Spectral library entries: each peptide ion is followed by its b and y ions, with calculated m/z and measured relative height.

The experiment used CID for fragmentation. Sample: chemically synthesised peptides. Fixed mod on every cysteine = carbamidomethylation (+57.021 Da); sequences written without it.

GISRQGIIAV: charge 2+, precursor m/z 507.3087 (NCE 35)
171.113/1 (b2);
189.123/14 (y2);
258.145/1 (b3);
300.167/1 (b6(2+));
302.207/9 (y3);
356.709/1 (b7(2+));
413.251/16 (b8(2+));
414.246/2 (b4);
415.292/1 (y4);
422.256/3 (y8(2+));
448.769/100 (b9(2+));
472.313/1 (y5);
542.305/2 (b5);
599.326/1 (b6);
600.372/2 (y6);
712.410/25 (b7);
756.473/1 (y7);
825.494/37 (b8);
843.505/3 (y8);
896.531/5 (b9)

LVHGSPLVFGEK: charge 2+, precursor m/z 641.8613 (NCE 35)
213.160/1 (b2);
276.155/1 (y2);
296.166/1 (b6(2+));
333.177/2 (y3);
350.219/11 (b3);
395.229/1 (y7(2+));
402.242/1 (b8(2+));
407.240/2 (b4);
438.745/1 (y8(2+));
467.256/1 (y9(2+));
480.245/4 (y4);
494.272/5 (b5);
504.287/1 (b10(2+));
535.785/100 (y10(2+));
568.809/1 (b11(2+));
579.314/1 (y5);
585.319/9 (y11(2+));
591.325/1 (b6);
692.398/1 (y6);
704.409/1 (b7);
789.451/12 (y7);
803.477/4 (b8);
876.483/8 (y8);
933.504/32 (y9);
950.546/2 (b9);
1007.567/1 (b10);
1070.563/5 (y10);
1136.610/2 (b11);
1169.631/1 (y11)

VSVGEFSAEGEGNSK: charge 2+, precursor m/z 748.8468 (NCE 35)
234.145/4 (y2);
286.176/6 (b3);
343.198/2 (b4);
348.188/5 (y3);
360.662/1 (y7(2+));
396.180/1 (y8(2+));
405.209/31 (y4);
472.240/11 (b5);
513.230/2 (y10(2+));
534.252/11 (y5);
577.752/1 (y11(2+));
591.273/77 (y6);
606.262/5 (y12(2+));
619.309/11 (b6);
655.797/96 (y13(2+));
699.313/26 (y14(2+));
706.341/5 (b7);
720.316/53 (y7);
777.378/7 (b8);
791.353/54 (y8);
878.385/100 (y9);
906.420/19 (b9);
963.442/5 (b10);
1025.453/94 (y10);
1092.484/14 (b11);
1149.506/4 (b12);
1154.496/17 (y11);
1211.517/56 (y12);
1263.549/8 (b13);
1310.586/7 (y13);
1350.581/4 (b14);
1397.618/1 (y14)

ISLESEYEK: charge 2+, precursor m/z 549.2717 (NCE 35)
201.123/21 (b2);
276.155/1 (y2);
314.207/1 (b3);
328.150/1 (y5(2+));
439.219/6 (y3);
443.250/15 (b4);
449.214/19 (y7(2+));
492.730/3 (y8(2+));
530.282/1 (b5);
568.261/6 (y4);
655.293/45 (y5);
659.325/2 (b6);
784.336/50 (y6);
822.388/2 (b7);
897.420/100 (y7);
951.431/4 (b8);
984.452/38 (y8)

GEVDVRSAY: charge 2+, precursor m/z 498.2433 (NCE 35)
182.081/34 (y1);
187.071/28 (b2);
253.118/4 (y2);
286.140/25 (b3);
298.164/1 (y5(2+));
328.672/1 (b6(2+));
340.150/7 (y3);
401.167/14 (b4);
405.211/52 (y7(2+));
407.706/27 (b8(2+));
469.733/3 (y8(2+));
496.251/1 (y4);
595.320/23 (y5);
656.336/14 (b6);
710.347/90 (y6);
743.368/8 (b7);
809.415/63 (y7);
814.405/100 (b8)

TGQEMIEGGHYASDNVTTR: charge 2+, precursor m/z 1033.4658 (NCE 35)
377.214/5 (y3);
416.178/3 (b4);
476.283/3 (y4);
547.218/5 (b5);
582.276/1 (y10(2+));
590.326/62 (y5);
602.259/1 (b11(2+));
610.786/1 (y11(2+));
637.777/1 (b12(2+));
639.297/2 (y12(2+));
660.302/6 (b6);
681.293/1 (b13(2+));
703.818/2 (y13(2+));
705.353/11 (y6);
738.807/1 (b14(2+));
760.360/7 (y14(2+));
789.345/7 (b7);
792.385/39 (y7);
795.828/1 (b15(2+));
825.881/20 (y15(2+));
845.362/2 (b16(2+));
846.366/4 (b8);
863.422/62 (y8);
890.402/15 (y16(2+));
903.388/4 (b9);
954.431/4 (y17(2+));
982.942/3 (y18(2+));
1026.485/25 (y9);
1040.447/9 (b10);
1163.544/38 (y10);
1203.510/41 (b11);
1220.565/28 (y11);
1274.547/29 (b12);
1277.587/100 (y12);
1361.579/5 (b13);
1406.630/77 (y13);
1476.606/38 (b14);
1519.714/24 (y14);
1590.649/3 (b15);
1650.754/7 (y15);
1689.717/10 (b16);
1779.797/2 (y16);
1790.765/2 (b17);
1891.813/2 (b18)